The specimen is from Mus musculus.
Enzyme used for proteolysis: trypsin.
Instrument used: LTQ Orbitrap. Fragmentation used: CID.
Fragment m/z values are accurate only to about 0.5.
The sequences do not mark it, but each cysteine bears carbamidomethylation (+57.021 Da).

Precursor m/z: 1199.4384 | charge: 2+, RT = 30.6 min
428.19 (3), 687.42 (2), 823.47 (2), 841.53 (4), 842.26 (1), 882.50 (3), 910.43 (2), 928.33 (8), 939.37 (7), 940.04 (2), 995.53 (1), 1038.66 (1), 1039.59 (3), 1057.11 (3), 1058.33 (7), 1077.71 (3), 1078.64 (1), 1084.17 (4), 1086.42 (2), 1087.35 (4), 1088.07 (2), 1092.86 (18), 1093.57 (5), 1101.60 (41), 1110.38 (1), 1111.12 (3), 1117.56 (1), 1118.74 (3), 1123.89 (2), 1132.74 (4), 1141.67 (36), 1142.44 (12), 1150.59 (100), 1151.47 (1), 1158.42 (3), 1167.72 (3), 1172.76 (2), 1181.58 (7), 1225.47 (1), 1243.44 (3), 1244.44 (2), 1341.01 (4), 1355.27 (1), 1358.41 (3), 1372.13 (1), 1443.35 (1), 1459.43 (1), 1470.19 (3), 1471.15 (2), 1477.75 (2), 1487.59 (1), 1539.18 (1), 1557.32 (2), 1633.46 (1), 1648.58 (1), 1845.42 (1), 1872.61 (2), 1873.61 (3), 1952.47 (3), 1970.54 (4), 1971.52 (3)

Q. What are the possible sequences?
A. S[Phospho]GS[Phospho]EDEM[Oxidation]KDADESPGSGDAPLK
Assignment confidence: almost certain, 98%

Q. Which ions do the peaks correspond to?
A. 428.19 [y(4)], 823.47 [y(9)-H2O], 841.53 [y(9)], 910.43 [y(10)-H2O], 928.33 [y(10)], 939.37 [y(18)(2+)], 1057.11 [b(9)-H3PO4], 1087.35 [y(20)(2+)], 1150.59 [precursor-H3PO4(2+)], 1358.41 [y(14)], 1459.43 [b(13)-H3PO4], 1470.19 [b(12)], 1471.15 [b(12)+i], 1557.32 [b(13)], 1872.61 [b(18)-H3PO4], 1873.61 [b(18)-H3PO4+i], 1952.47 [b(18)-H2O], 1970.54 [b(18)], 1971.52 [b(18)+i]

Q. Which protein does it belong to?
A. Calmegin (Clgn, P52194), residues 580 to 601.